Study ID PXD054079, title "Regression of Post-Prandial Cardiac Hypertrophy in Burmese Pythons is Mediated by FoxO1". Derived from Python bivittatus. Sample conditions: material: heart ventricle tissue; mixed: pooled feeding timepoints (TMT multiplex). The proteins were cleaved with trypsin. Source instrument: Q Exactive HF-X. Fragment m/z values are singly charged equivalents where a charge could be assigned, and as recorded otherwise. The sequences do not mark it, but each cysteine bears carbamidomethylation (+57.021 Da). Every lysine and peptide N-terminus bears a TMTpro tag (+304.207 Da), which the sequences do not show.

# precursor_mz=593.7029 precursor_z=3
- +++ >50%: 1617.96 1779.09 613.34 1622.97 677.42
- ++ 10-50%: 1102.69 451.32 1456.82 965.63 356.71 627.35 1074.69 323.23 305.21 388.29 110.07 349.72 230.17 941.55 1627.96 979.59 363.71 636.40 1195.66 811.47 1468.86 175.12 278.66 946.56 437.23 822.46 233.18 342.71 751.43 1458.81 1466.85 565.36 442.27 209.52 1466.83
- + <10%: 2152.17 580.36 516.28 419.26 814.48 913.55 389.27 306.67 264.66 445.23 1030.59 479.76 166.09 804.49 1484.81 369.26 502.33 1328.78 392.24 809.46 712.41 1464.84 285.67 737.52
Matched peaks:
451.32 → y1
580.36 → y2
677.42 → y3
814.48 → y4
737.52 → b1
369.26 → b1++
965.63 → b3
1102.69 → b4
1328.78 → b6
1074.69 → a4
1779.09 → p
110.07 → immonium H
305.21 → tag ion
Shortlist:
1. KVEHPEK (confidence 99%)
Molecular formula: C62[13C]21H138N14[15N]6O21
Calculated monoisotopic mass: 1778.0872 Da
Precursor mass error: -0.2 ppm
Backbone bonds with an ion: 5 of 6
Protein match: LOW QUALITY PROTEIN: synemin (SYNM, A0A9F2R8W2)
Protein's organism: Python bivittatus